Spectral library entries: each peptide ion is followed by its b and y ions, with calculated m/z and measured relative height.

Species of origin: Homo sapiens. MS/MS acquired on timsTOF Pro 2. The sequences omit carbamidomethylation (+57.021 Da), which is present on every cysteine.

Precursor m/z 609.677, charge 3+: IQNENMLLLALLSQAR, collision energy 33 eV
374.215|73 [y_3]
574.331|100 [y_5]
599.278|34 [b_5]
687.415|34 [y_6]
758.452|42 [y_7]
843.403|42 [b_7]
871.536|53 [y_8]
956.487|46 [b_8]

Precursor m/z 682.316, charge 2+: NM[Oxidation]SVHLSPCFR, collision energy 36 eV
448.186|65 [b_4]
579.271|92 [y_4]
585.245|100 [b_5]
666.303|55 [y_5]
698.329|56 [b_6]
779.387|62 [y_6]
785.361|76 [b_7]
916.446|39 [y_7]
1015.514|23 [y_8]
1102.546|47 [y_9]

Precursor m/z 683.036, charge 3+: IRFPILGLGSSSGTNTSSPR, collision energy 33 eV
272.172|37 [y_2]
381.691|40 [y_7^2]
399.255|55 [b_7^2]
417.261|29 [b_3]
446.236|24 [y_4]
484.308|100 [b_9^2]
497.233|38 [y_10^2]
627.398|64 [b_5]
661.326|36 [y_6]
740.482|31 [b_6]
762.374|33 [y_7]
797.503|14 [b_7]
819.396|31 [y_8]
906.428|21 [y_9]
910.587|51 [b_8]
967.609|15 [b_9]
993.460|33 [y_10]
1137.513|18 [y_12]
1141.673|49 [b_11]

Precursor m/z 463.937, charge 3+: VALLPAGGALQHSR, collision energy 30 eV
399.210|35 [y_3]
448.738|66 [y_9^2]
497.265|68 [y_10^2]
527.268|60 [y_4]
640.353|50 [y_5]
711.390|26 [y_6]
768.411|27 [y_7]
825.433|79 [y_8]
896.470|100 [y_9]
993.522|44 [y_10]

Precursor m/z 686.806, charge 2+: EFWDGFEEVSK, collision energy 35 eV
234.145|98 [y_2]
277.118|79 [b_2]
462.256|80 [y_4]
463.198|88 [b_3]
578.225|89 [b_4]
738.367|95 [y_6]
782.314|61 [b_6]
795.388|100 [y_7]
910.415|45 [y_8]
911.357|67 [b_7]
1096.495|65 [y_9]

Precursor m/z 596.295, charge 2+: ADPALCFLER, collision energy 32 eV
284.124|28 [b_3]
355.161|20 [b_4]
417.246|44 [y_3]
468.245|29 [b_5]
564.314|18 [y_4]
628.276|23 [b_6]
724.345|54 [y_5]
837.429|100 [y_6]
908.466|23 [y_7]
1005.519|32 [y_8]
1120.546|19 [y_9]

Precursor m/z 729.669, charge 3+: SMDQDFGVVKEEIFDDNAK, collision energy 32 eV
334.107|47 [b_3]
447.220|47 [y_4]
462.165|30 [b_4]
562.247|48 [y_5]
577.192|51 [b_5]
654.328|40 [y_11^2]
709.315|100 [y_6]
732.372|54 [y_13^2]
781.282|35 [b_7]
813.379|48 [b_14^2]
822.399|33 [y_7]
863.420|41 [y_15^2]
880.351|45 [b_8]
984.963|3 [y_17^2]
1080.484|32 [y_9]
1208.579|5 [y_10]

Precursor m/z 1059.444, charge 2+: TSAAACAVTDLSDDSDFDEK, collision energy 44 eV
331.161|28 [b_4]
391.182|100 [y_3]
633.266|78 [b_7]
740.310|89 [y_6]
833.382|74 [b_9]
948.409|70 [b_10]
1061.493|87 [b_11]

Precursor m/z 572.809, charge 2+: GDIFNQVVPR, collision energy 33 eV
272.172|26 [y_2]
286.140|11 [b_3]
371.240|52 [y_3]
433.208|27 [b_4]
470.309|65 [y_4]
547.251|18 [b_5]
598.367|37 [y_5]
675.310|16 [b_6]
712.410|100 [y_6]
859.478|43 [y_7]
972.562|9 [y_8]

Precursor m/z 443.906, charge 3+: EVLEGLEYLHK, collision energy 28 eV
280.663|63 [y_4^2]
284.172|94 [y_2]
430.237|100 [y_7^2]
494.759|63 [y_8^2]
551.301|93 [y_9^2]
560.319|64 [y_4]
689.362|67 [y_5]
770.393|61 [b_7]
802.446|24 [y_6]
859.467|67 [y_7]
988.510|35 [y_8]

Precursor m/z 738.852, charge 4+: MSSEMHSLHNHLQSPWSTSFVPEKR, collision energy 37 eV
265.158|14 [y_4^2]
303.214|14 [y_2]
431.743|20 [y_7^2]
432.257|16 [y_3]
435.154|7 [b_4]
482.267|17 [y_8^2]
525.783|16 [y_9^2]
529.309|100 [y_4]
566.195|12 [b_5]
577.740|12 [b_10^2]
628.378|12 [y_5]
646.269|13 [b_11^2]
667.349|21 [y_11^2]
702.811|12 [b_12^2]
703.254|11 [b_6]
710.865|13 [y_12^2]
766.840|29 [b_13^2]
775.446|15 [y_6]
790.286|7 [b_7]
810.356|14 [b_14^2]
831.436|7 [y_14^2]
858.883|5 [b_15^2]
862.478|14 [y_7]
899.965|8 [y_15^2]
903.370|5 [b_8]
951.922|11 [b_16^2]
956.987|13 [y_16^2]
963.526|12 [y_8]
995.438|25 [b_17^2]
1045.962|10 [b_18^2]
1050.558|17 [y_9]
1089.478|15 [b_19^2]
1154.472|8 [b_10]
1163.012|11 [b_20^2]
1236.637|6 [y_10]